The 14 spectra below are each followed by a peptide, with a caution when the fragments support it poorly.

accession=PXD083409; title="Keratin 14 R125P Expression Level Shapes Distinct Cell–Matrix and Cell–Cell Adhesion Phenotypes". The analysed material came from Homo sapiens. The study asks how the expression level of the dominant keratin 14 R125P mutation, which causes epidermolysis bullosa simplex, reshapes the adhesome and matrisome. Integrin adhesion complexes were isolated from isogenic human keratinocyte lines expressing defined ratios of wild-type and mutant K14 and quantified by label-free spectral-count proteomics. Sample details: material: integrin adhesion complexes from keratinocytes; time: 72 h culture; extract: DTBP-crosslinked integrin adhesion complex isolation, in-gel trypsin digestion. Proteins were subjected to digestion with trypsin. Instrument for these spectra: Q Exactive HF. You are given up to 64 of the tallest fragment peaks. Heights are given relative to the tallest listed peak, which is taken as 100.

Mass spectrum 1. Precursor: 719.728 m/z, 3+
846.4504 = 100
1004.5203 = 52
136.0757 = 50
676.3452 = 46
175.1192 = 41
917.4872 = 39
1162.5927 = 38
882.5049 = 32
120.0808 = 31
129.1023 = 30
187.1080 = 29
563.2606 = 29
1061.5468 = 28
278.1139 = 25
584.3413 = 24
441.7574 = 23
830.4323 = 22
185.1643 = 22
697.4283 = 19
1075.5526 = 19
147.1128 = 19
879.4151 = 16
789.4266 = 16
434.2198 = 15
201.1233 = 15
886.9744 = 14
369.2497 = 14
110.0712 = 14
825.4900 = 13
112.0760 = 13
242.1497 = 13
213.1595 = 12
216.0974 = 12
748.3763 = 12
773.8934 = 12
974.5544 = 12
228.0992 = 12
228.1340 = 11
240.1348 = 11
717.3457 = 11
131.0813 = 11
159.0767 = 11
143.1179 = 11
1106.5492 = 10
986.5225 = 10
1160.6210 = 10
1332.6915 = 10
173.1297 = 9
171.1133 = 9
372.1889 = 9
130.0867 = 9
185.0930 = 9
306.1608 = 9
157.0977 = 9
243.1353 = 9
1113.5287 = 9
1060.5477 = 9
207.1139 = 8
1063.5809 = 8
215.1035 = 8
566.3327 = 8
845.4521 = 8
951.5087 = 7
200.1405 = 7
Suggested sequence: LVK[+27.9949]SQLQGLSASAGLLEQMR
Est. probability: 85%
Could also be: none of these (prob. 15%)
Labelled peaks: 846.4504 y7 | 1004.5203 y9 | 676.3452 y5 | 175.1192 y1 | 917.4872 y8 | 1162.5927 y11 | 882.5049 b8 | 563.2606 y4 | 584.3413 b5 | 441.7574 b8²⁺ | 185.1643 a2 | 697.4283 b6 | 1075.5526 y10 | 789.4266 y6 | 434.2198 y3 | 201.1233 int(LS) | 369.2497 b3 | 825.4900 b7 | 242.1497 int(QL) | 213.1595 b2 | 216.0974 int(SQ) | 131.0813 int(SA-CO) | 159.0767 int(SA) | 143.1179 int(GL-CO) | 1332.6915 y13 | 173.1297 int(LS-CO) | 171.1133 int(GL) | 372.1889 int(K[+27.9949]SQ) | 306.1608 y2 | 243.1353 int(LE) | 566.3327 b5-H2O

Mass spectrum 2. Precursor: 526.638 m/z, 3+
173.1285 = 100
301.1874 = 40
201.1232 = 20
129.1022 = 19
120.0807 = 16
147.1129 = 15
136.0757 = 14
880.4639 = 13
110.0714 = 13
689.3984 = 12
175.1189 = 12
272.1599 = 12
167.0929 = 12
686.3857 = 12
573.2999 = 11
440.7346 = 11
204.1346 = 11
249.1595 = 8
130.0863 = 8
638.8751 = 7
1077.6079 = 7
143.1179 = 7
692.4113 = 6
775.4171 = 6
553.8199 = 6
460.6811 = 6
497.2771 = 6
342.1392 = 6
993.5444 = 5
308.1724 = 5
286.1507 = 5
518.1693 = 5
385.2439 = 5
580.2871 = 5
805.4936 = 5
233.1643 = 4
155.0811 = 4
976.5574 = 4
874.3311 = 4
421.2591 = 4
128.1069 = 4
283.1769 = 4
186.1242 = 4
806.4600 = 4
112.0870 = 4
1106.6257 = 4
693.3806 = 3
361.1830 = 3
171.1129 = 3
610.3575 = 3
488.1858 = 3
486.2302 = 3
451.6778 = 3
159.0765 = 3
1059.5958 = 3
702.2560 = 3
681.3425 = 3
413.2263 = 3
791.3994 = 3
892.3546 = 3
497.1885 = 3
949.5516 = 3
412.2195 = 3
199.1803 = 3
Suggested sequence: SLTGILIH[+57.0215]IGSQPGK
Est. probability: 90%
Labelled peaks: 173.1285 a2 | 301.1874 y3 | 201.1232 b2 | 129.1022 y1-H2O | 147.1129 y1 | 880.4639 y8 | 110.0714 Imm-H | 689.3984 y13²⁺ | 272.1599 int(LTG) | 686.3857 y7 | 573.2999 y6 | 440.7346 y8²⁺ | 204.1346 y2 | 130.0863 y1-NH3 | 638.8751 y12²⁺ | 143.1179 int(GI-CO) | 553.8199 y10²⁺ | 497.2771 y9²⁺ | 993.5444 y9 | 308.1724 int(IH[+57.0215]) | 385.2439 int(LTGI) | 155.0811 int(PG) | 421.2591 int(LIH[+57.0215]) | 283.1769 y3-H2O | 186.1242 y2-H2O | 1106.6257 y10 | 171.1129 int(GI) | 610.3575 y11²⁺ | 159.0765 int(TG) | 412.2195 y4-NH3

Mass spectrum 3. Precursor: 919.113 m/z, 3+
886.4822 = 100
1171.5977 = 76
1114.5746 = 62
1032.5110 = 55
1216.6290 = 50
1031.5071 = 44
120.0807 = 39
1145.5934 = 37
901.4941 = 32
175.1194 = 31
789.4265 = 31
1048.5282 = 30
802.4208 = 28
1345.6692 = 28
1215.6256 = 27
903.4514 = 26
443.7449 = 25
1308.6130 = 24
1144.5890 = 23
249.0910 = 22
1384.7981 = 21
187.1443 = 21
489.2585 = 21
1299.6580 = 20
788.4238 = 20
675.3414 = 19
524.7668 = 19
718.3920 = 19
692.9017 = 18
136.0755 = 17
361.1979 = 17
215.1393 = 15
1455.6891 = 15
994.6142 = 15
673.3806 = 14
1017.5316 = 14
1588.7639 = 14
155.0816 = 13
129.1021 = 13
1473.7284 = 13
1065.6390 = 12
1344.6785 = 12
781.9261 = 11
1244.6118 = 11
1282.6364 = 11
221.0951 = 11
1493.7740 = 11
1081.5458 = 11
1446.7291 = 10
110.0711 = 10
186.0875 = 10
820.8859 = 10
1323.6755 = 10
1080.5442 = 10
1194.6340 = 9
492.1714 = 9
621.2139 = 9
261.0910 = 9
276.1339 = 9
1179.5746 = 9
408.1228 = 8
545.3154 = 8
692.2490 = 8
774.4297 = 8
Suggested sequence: RFQLQEVM[+15.9949]MEFQGPMPAGMLIER selected as M+1
Est. probability: 99%
Labelled peaks: 886.4822 y8 | 1171.5977 y11 | 1114.5746 y10 | 1032.5110 b8-NH3 isotope | 1031.5071 b8-NH3 | 120.0807 Imm-F | 901.4941 b7 | 175.1194 y1 | 789.4265 y7 | 1048.5282 b8 | 802.4208 b6 | 443.7449 y8²⁺ | 1308.6130 b10 | 1299.6580 y12 | 524.7668 b8²⁺ | 718.3920 y6 | 1455.6891 b11 | 673.3806 b5 | 1017.5316 y9 | 155.0816 int(GP) | 1244.6118 b10-CH4SO | 1282.6364 y12-NH3 | 1446.7291 y13 | 186.0875 int(QG) | 820.8859 b13²⁺ | 261.0910 int(ME) | 276.1339 int(FQ) | 1179.5746 b9 | 545.3154 b4 | 774.4297 a6

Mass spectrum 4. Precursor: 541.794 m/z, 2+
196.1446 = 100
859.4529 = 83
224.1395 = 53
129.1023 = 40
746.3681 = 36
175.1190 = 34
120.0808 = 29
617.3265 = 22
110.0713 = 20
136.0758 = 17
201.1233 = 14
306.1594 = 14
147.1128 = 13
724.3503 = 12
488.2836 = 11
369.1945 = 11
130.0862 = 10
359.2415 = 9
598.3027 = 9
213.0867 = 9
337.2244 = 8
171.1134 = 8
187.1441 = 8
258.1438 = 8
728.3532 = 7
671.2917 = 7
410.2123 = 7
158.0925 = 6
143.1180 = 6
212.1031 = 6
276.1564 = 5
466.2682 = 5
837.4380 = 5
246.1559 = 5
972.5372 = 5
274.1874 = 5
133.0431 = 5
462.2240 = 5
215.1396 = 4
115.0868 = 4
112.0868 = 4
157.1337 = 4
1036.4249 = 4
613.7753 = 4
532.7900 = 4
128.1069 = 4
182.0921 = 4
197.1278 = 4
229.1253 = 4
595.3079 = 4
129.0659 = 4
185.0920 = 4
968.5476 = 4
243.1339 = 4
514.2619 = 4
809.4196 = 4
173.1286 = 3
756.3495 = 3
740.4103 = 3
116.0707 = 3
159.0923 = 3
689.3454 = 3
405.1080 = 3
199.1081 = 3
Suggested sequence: no reliable match

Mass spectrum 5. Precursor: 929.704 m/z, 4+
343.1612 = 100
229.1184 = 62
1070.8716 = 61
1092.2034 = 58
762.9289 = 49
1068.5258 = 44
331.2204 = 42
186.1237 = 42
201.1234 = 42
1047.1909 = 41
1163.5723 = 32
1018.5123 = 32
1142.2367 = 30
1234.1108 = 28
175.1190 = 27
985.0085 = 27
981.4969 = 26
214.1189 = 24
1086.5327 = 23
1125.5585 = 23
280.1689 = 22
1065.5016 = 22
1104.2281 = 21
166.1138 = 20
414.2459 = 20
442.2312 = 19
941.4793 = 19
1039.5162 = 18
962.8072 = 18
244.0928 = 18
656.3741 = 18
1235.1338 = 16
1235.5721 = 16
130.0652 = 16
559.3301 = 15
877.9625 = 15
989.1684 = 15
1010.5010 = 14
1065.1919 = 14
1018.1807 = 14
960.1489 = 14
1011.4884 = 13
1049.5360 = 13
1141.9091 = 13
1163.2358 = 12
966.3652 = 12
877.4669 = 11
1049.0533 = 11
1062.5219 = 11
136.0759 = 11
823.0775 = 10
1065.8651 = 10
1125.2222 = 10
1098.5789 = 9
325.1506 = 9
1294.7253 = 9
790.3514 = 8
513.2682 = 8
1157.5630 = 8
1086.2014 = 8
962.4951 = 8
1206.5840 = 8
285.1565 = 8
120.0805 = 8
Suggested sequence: VENVASSSGPM[+15.9949]RW[+15.9949]WQSQNDVNPVSLQLDLDRR
Est. probability: 20%
Could also be: VENVASSSGPM[+15.9949]RWW[+15.9949]QSQNDVNPVSLQLDLDRR (prob. 20%); VENVASSSGP[+15.9949]M[+15.9949]RWWQSQNDVNPVSLQLDLDRR (prob. 15%); VENVASSSGPMRW[+15.9949]W[+15.9949]QSQNDVNPVSLQLDLDRR (prob. 10%); none of these (prob. 35%)
The peaks do not settle the modification site.
Labelled peaks for the first candidate: 343.1612 b3 | 229.1184 b2 | 1092.2034 y28³⁺ | 762.9289 y13²⁺ | 1068.5258 y27³⁺ | 331.2204 y2 | 186.1237 int(NV-CO) | 201.1234 a2 | 1163.5723 y30³⁺ isotope | 1234.1108 y20-H2O²⁺ | 175.1190 y1 | 985.0085 y17²⁺ | 981.4969 y24³⁺ | 214.1189 int(NV) | 1125.5585 y29³⁺ isotope | 280.1689 y4²⁺ | 166.1138 y2²⁺ | 442.2312 b4 | 941.4793 y16²⁺ | 1039.5162 y26³⁺ | 244.0928 int(EN) | 656.3741 y11²⁺ | 559.3301 y4 | 877.9625 y15²⁺ isotope | 1010.5010 y25³⁺ | 1163.2358 y30³⁺ | 877.4669 y15²⁺ | 1049.0533 y18²⁺ | 1125.2222 y29³⁺ | 1098.5789 y9-NH3 | 325.1506 b3-H2O | 1294.7253 y11-NH3 | 513.2682 b5 | 285.1565 int(NVA)

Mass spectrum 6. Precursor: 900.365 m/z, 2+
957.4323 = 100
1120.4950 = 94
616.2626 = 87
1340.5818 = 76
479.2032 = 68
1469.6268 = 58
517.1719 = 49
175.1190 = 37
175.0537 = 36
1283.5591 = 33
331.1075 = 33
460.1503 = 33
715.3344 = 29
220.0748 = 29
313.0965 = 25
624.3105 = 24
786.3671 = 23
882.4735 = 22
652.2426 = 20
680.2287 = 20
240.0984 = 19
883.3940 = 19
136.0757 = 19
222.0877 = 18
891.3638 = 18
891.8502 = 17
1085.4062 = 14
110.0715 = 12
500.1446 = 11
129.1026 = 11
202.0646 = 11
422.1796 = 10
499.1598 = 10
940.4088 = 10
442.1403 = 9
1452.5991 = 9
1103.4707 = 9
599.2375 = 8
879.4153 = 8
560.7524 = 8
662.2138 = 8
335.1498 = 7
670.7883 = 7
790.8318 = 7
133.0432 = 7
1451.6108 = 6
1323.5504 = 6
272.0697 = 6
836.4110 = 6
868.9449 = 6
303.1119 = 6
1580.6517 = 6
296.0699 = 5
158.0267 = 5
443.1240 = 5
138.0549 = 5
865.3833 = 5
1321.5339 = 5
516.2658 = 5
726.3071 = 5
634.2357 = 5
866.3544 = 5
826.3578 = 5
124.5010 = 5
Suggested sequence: [+42.0106]-C[+57.0215]QEGYYGNAVHGSC[+57.0215]R
Est. probability: 90%
Labelled peaks: 957.4323 y9 | 1120.4950 y10 | 616.2626 y5 | 1340.5818 y12 | 479.2032 y4 | 1469.6268 y13 | 517.1719 b4 | 175.1190 y1 | 175.0537 a1 | 1283.5591 y11 | 331.1075 b2 | 460.1503 b3 | 715.3344 y6 | 313.0965 b2-H2O | 786.3671 y7 | 652.2426 a5 | 680.2287 b5 | 136.0757 Imm-Y | 891.3638 prec-H2O²⁺ | 891.8502 prec-NH3²⁺ | 1085.4062 b9 | 110.0715 Imm-H | 500.1446 b4-NH3 | 422.1796 y3 | 499.1598 b4-H2O | 940.4088 y9-NH3 | 442.1403 b3-H2O | 1452.5991 y13-NH3 | 1103.4707 y10-NH3 | 599.2375 y5-NH3 | 560.7524 y10²⁺ | 335.1498 y2 | 670.7883 y12²⁺ | 790.8318 y14-NH3²⁺ | 133.0432 Imm-C(cam) | 1451.6108 y13-H2O | 1323.5504 y12-NH3 | 303.1119 a2 | 1580.6517 y14-NH3 | 443.1240 b3-NH3 | 1321.5339 b11 | 726.3071 y13-H2O²⁺

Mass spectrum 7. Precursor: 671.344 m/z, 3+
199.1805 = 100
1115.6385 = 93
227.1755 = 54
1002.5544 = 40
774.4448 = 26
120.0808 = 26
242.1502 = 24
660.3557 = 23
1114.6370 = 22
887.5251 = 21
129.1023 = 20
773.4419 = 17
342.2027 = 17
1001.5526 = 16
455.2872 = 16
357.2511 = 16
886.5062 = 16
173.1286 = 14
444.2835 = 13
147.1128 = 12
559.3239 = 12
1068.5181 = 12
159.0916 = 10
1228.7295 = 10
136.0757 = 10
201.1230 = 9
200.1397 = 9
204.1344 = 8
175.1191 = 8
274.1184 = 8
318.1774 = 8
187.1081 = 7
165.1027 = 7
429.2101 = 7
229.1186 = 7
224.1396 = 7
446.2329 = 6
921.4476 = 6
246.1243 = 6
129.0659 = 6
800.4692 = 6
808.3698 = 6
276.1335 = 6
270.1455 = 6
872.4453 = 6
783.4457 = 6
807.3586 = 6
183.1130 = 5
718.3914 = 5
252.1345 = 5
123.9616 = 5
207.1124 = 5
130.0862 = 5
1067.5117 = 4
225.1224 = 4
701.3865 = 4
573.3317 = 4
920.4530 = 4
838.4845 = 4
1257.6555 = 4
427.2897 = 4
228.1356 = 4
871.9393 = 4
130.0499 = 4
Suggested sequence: [+42.0106]-NLGNWKEEAQQLLQNGK
Est. probability: 70%
Could also be: none of these (prob. 30%)
Labelled peaks: 242.1502 a2 | 129.1023 y1-H2O | 147.1128 y1 | 559.3239 y5 | 159.0916 Imm-W | 204.1344 y2 | 318.1774 y3 | 187.1081 y2-NH3 | 429.2101 y4-NH3 | 446.2329 y4 | 129.0659 a1 | 800.4692 y7 | 270.1455 b2 | 872.4453 y15²⁺ isotope | 783.4457 y7-NH3 | 252.1345 b2-H2O | 130.0862 y1-NH3 | 1257.6555 y11 | 871.9393 y15²⁺

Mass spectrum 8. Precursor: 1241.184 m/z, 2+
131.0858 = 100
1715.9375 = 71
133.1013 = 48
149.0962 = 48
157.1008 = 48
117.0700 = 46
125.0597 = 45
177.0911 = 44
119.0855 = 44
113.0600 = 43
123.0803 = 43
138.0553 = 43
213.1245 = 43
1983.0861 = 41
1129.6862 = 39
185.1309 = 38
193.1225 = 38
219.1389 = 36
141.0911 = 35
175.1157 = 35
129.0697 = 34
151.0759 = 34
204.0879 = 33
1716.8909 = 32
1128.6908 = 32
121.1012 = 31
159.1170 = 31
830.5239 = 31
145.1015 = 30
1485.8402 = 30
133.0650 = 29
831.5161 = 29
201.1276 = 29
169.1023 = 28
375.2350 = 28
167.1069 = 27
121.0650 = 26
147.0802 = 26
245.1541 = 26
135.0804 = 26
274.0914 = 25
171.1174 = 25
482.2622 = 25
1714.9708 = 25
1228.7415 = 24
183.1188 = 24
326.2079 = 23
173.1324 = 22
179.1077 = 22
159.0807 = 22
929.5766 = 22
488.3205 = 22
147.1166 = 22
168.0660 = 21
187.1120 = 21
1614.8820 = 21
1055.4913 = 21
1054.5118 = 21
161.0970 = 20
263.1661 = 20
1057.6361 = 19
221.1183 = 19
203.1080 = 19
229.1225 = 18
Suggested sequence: [+42.0106]-AVLSSPAVTEQEVAQVASAILSLR
Est. probability: 35%
Could also be: none of these (prob. 65%)
Labelled peaks: 213.1245 b2 | 1129.6862 y11 isotope | 185.1309 a2 | 175.1157 y1 | 1128.6908 y11 | 830.5239 y8 | 375.2350 y3 | 482.2622 b5-H2O | 326.2079 b3 | 929.5766 y9 | 488.3205 y4 | 1057.6361 y10

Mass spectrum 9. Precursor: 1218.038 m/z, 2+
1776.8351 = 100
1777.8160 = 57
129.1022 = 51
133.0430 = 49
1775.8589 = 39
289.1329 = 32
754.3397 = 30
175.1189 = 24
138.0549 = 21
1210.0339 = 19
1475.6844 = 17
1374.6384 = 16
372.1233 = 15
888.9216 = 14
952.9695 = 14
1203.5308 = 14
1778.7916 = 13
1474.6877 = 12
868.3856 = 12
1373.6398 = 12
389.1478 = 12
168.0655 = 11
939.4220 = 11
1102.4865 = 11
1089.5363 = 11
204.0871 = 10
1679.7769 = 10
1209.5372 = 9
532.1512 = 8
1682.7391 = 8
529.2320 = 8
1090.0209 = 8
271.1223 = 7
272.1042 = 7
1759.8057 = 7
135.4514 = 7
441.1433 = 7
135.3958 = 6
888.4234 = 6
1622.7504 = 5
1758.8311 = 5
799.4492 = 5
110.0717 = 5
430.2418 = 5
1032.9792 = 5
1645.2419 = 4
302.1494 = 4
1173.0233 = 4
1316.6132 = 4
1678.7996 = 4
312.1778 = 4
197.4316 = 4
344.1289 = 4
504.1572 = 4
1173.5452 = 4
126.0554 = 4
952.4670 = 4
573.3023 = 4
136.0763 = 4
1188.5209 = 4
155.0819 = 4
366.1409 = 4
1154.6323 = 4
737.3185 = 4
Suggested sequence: C[+39.9949]DLC[+57.0215]KPGFTGLTYANPQGC[+57.0215]HR
Est. probability: 70%
Could also be: none of these (prob. 30%)
Labelled peaks: 133.0430 Imm-C(cam) | 754.3397 y6 | 175.1189 y1 | 1210.0339 prec-NH3²⁺ isotope | 1475.6844 y13 isotope | 1374.6384 y12 isotope | 372.1233 b3 | 1203.5308 y10 | 1778.7916 b16 | 1474.6877 y13 | 868.3856 y7 | 1373.6398 y12 | 389.1478 int(DLC[+57.0215]) | 939.4220 y8 | 1102.4865 y9 | 1209.5372 prec-NH3²⁺ | 532.1512 b4 | 529.2320 y4 | 888.4234 y16²⁺ | 110.0717 Imm-H | 302.1494 int(PGF) | 1316.6132 y11 | 312.1778 y2 | 344.1289 a3 | 504.1572 a4 | 952.4670 y17²⁺ | 573.3023 int(PGFTGL) | 136.0763 Imm-Y | 737.3185 y6-NH3

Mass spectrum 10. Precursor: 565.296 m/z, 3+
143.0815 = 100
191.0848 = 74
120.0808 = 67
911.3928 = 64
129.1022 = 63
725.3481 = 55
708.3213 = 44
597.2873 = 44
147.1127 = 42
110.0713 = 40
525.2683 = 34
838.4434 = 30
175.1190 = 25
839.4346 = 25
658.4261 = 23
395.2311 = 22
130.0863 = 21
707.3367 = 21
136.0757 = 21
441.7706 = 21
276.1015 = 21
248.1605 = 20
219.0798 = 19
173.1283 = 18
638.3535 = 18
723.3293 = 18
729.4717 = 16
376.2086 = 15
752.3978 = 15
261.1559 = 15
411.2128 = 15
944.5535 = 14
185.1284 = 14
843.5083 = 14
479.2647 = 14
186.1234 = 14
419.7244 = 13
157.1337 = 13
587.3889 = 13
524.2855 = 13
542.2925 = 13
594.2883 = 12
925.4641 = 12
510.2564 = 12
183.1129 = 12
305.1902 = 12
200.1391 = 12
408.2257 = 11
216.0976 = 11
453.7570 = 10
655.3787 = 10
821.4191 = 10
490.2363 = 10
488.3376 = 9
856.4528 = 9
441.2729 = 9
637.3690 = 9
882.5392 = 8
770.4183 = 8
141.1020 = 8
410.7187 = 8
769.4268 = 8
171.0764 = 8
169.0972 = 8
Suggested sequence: QVK[+57.0215]EINSLQSDFTK
Est. probability: 70%
Could also be: none of these (prob. 30%)
Labelled peaks: 120.0808 Imm-F | 129.1022 y1-H2O | 725.3481 y6 | 708.3213 y6-NH3 | 597.2873 y5 | 147.1127 y1 | 525.2683 b4-NH3 | 838.4434 y7 | 839.4346 b7-NH3 | 395.2311 y3 | 130.0863 y1-NH3 | 707.3367 y6-H2O | 248.1605 y2 | 638.3535 b5-NH3 | 376.2086 b6-H2O²⁺ | 752.3978 b6-NH3 | 411.2128 y7-NH3²⁺ | 419.7244 y7²⁺ | 524.2855 b4-H2O | 542.2925 b4 | 925.4641 y8 | 510.2564 y4 | 200.1391 a2 | 216.0976 int(QS) | 655.3787 b5 | 856.4528 b7 | 637.3690 b5-H2O | 410.7187 y7-H2O²⁺ | 769.4268 b6

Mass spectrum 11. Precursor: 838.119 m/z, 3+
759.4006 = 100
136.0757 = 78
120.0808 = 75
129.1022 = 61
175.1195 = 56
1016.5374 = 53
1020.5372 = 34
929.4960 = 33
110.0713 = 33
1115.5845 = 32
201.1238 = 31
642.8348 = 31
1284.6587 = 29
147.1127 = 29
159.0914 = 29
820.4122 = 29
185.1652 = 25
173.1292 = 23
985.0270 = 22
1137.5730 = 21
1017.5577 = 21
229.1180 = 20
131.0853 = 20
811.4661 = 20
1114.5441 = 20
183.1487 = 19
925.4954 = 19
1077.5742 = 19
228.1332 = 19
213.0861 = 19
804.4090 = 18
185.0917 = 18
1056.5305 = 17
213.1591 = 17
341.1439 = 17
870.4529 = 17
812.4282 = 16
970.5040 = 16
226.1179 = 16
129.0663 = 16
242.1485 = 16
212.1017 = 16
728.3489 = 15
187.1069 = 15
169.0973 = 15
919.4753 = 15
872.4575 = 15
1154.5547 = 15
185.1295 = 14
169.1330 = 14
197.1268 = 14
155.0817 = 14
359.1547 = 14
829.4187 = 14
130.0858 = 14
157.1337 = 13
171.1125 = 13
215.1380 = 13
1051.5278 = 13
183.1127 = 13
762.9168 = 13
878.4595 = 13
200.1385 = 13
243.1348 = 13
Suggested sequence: LN[+0.9840]GGKVQLNLMDLVSGIPATQSQK
Est. probability: 80%
Could also be: LNGGKVQ[+0.9840]LNLMDLVSGIPATQSQK (prob. 5%)
The peaks do not settle the modification site.
Labelled peaks for the first candidate: 759.4006 y7 | 129.1022 y1-H2O | 1016.5374 y10 | 929.4960 y9 | 201.1238 a2 | 642.8348 b12²⁺ | 1284.6587 b12 | 147.1127 y1 | 229.1180 b2 | 811.4661 b8 | 812.4282 b16-NH3²⁺ | 130.0858 y1-NH3

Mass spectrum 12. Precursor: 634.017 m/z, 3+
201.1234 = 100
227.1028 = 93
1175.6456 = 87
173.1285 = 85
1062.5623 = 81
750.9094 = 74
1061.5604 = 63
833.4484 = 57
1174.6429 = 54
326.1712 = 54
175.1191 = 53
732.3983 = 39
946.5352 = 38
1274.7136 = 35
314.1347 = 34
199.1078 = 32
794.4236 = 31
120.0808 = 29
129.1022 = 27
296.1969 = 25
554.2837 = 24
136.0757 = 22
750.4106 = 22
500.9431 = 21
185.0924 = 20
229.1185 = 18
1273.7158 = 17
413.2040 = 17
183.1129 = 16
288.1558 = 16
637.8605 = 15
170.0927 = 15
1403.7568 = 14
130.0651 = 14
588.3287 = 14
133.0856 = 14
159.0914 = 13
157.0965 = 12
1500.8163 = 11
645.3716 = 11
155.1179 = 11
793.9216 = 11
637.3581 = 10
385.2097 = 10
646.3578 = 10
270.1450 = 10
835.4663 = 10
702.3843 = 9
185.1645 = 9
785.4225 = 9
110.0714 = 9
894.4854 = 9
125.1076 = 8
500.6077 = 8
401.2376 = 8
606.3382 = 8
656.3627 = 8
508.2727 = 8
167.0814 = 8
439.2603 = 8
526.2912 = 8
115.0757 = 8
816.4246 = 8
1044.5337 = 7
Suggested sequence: LSLSPEVLDLTSNS[+27.9949]LKR
Est. probability: 70%
Could also be: LSLSPEVLDLTS[+27.9949]NSLKR (prob. 10%); LSLSPEVLDLTSNSLK[+27.9949]R (prob. 10%); none of these (prob. 10%)
The peaks do not settle the modification site.
Labelled peaks for the first candidate: 201.1234 b2 | 173.1285 a2 | 1062.5623 y9 isotope | 1061.5604 y9 | 833.4484 y7 | 1174.6429 y10 | 326.1712 int(PEV) | 175.1191 y1 | 732.3983 y6 | 946.5352 y8 | 314.1347 int(SPE) | 296.1969 b3-H2O | 554.2837 int(PEVLD) | 750.4106 y13²⁺ | 1273.7158 y11 | 413.2040 int(SPEV) | 183.1129 b2-H2O | 288.1558 int(SLS) | 637.8605 y11²⁺ isotope | 645.3716 y5 | 793.9216 y14²⁺ | 637.3581 y11²⁺ | 385.2097 int(SLSP) | 270.1450 int(SLS-H2O) | 785.4225 y14-NH3²⁺ | 401.2376 b4 | 816.4246 y7-NH3 | 1044.5337 y9-NH3

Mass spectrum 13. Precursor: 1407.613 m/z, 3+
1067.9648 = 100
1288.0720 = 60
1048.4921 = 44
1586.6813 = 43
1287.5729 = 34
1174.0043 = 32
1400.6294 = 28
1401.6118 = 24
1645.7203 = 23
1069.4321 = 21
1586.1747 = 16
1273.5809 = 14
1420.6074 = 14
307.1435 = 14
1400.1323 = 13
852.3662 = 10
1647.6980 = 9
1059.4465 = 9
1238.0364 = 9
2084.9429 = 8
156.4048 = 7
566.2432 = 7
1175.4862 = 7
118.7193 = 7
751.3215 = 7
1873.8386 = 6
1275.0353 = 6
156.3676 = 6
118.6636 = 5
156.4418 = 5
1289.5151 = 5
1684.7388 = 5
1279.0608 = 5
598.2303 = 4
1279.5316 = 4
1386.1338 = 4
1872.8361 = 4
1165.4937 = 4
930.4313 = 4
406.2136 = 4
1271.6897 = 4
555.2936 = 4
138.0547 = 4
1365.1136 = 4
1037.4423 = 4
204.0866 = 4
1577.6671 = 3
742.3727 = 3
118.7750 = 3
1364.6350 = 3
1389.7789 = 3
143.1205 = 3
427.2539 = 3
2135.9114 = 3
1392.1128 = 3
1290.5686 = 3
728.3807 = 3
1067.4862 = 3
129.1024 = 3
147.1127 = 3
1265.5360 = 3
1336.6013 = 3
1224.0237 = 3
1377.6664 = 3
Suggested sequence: NRRPGASIQETC[+57.0215]ISC[+57.0215]EC[+57.0215]DPDGAVPGAPC[+57.0215]DPVTGQC[+57.0215]VC[+57.0215]K selected as M+2
Est. probability: 90%
Labelled peaks: 1067.9648 b18²⁺ | 1288.0720 b23²⁺ isotope | 1048.4921 y9 | 1586.6813 b29²⁺ isotope | 1287.5729 b23²⁺ | 1174.0043 b20²⁺ | 1400.6294 b26²⁺ isotope | 1645.7203 y15 | 1586.1747 b29²⁺ | 1420.6074 y12 | 307.1435 y2 | 1400.1323 b26²⁺ | 852.3662 y7 | 1059.4465 b18-NH3²⁺ | 1238.0364 b22²⁺ | 2084.9429 y20 | 566.2432 y4 | 751.3215 y6 | 1873.8386 y18 isotope | 1279.0608 b23-NH3²⁺ | 598.2303 int(PGAPC[+57.0215]D) | 1872.8361 y18 | 1165.4937 b20-NH3²⁺ | 930.4313 b16²⁺ | 406.2136 y3 | 555.2936 b10²⁺ | 1577.6671 b29-NH3²⁺ | 742.3727 b13²⁺ | 427.2539 b3 | 129.1024 y1-H2O | 147.1127 y1

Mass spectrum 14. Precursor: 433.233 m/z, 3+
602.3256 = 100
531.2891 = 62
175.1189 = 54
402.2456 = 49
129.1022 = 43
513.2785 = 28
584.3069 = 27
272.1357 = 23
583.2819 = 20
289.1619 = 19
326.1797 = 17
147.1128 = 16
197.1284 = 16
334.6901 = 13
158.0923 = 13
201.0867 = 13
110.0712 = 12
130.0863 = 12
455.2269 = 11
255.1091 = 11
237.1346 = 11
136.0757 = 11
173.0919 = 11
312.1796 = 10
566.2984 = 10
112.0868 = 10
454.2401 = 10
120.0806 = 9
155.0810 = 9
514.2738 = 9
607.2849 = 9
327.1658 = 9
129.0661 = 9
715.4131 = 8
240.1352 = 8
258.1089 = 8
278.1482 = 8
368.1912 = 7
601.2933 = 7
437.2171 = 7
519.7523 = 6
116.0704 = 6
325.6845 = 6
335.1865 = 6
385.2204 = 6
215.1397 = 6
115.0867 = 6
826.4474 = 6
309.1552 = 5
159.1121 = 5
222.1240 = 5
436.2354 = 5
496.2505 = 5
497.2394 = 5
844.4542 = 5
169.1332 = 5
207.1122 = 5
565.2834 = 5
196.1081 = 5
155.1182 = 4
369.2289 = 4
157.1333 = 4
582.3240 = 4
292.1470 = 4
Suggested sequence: NT[-18.0106]KQEIAEINR
Est. probability: 80%
Could also be: none of these (prob. 20%)
Labelled peaks: 602.3256 y5 | 531.2891 y4 | 175.1189 y1 | 402.2456 y3 | 513.2785 y4-H2O | 272.1357 y2-NH3 | 583.2819 b5 | 289.1619 y2 | 326.1797 b3 | 158.0923 y1-NH3 | 201.0867 int(AE) | 173.0919 int(AE-CO) | 112.0868 Imm-R-NH3 | 454.2401 b4 | 155.0810 b3-NH3²⁺ | 715.4131 y6 | 258.1089 int(QE) | 437.2171 b4-NH3 | 385.2204 y3-NH3 | 826.4474 y7-H2O | 309.1552 b3-NH3 | 436.2354 b4-H2O | 844.4542 y7 | 292.1470 b5²⁺